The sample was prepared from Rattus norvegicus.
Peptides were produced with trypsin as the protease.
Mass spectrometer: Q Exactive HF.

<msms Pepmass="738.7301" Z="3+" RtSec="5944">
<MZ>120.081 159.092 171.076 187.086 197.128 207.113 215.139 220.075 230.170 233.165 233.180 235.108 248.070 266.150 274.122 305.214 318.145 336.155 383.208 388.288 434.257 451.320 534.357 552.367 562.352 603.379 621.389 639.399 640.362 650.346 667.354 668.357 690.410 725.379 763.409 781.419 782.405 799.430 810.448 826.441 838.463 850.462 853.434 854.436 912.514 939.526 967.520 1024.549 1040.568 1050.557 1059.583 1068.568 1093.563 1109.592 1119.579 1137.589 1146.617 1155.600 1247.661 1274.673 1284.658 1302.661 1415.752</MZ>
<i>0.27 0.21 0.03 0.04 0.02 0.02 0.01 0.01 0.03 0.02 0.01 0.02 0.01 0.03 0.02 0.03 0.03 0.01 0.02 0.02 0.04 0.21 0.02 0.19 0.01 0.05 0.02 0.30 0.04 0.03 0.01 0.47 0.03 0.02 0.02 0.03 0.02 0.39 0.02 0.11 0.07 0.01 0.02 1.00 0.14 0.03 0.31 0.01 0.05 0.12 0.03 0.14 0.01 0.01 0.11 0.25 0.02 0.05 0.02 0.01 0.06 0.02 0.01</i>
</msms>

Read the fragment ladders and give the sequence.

For the precursor at m/z 738.7301 in charge state 3+, the neutral mass is 2213.168 Da.

y-ion ladder, read starting at the C-terminus, from H2O plus a proton (19.018):
y1 451.320: +432.302 = K(+304.21)
y2 552.367: +101.047 = T
y3 639.399: +87.032 = S
y4 799.430: +160.031 = C(+57.02)
y5 912.514: +113.084 = L/I
y6 1059.583: +147.069 = F
y7 1146.617: +87.034 = S
y8 1247.661: +101.044 = T
Remaining mass between the last y ion and MH+: 966.51 = a gap (residues unknown)

Start at 1.007 (a proton) and follow the b series from the N-terminus:
b1 434.257: +433.250 = E with the terminal +304.21
b3 668.357: +234.100 = a gap (could be A + Y, or F + S, or H + P, in either order)
b4 854.436: +186.079 = W
b5 967.520: +113.084 = L/I
b6 1068.568: +101.048 = T
b7 1155.600: +87.032 = S
b8 1302.661: +147.061 = F
b9 1415.752: +113.091 = L/I

Result: (+304.21)-E{234.100}WLTSFLC(+57.02)STK(+304.21), incomplete where a mass is shown. Mass does not tell L from I, so L stands for either.

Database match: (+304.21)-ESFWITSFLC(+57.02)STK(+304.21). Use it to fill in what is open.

234.100: SF, 234.100 by calculation
The peptide's calculated mass is 2213.169 Da.

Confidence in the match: 0.99
Annotation:
854.436,b4
668.357,b3
799.430,y4
967.520,b5
639.399,y3
120.081,imm(F)
1137.589,b7-H2O
159.092,imm(W)
451.320,y1
552.367,y2
912.514,y5
1068.568,b6
1050.557,b6-H2O
826.441,a4
1284.658,b8-H2O
1040.568,a6
1155.600,b7
434.257,b1
640.362,a3
1059.583,y6
650.346,b3-H2O
781.419,y4-H2O
939.526,a5
318.145,TSF-H2O internal
305.214,tag ion
1146.617,y7
197.128,IT-H2O internal
235.108,SF internal
207.113,SF-CO internal
621.389,y3-H2O
1247.661,y8
274.122,LC(+57.02) internal
782.405,y4-NH3
534.357,y2-H2O
1302.661,b8
336.155,TSF internal
215.139,IT internal
1415.752,b9
1274.673,a8
248.070,C(+57.02)S internal
220.075,C(+57.02)S-CO internal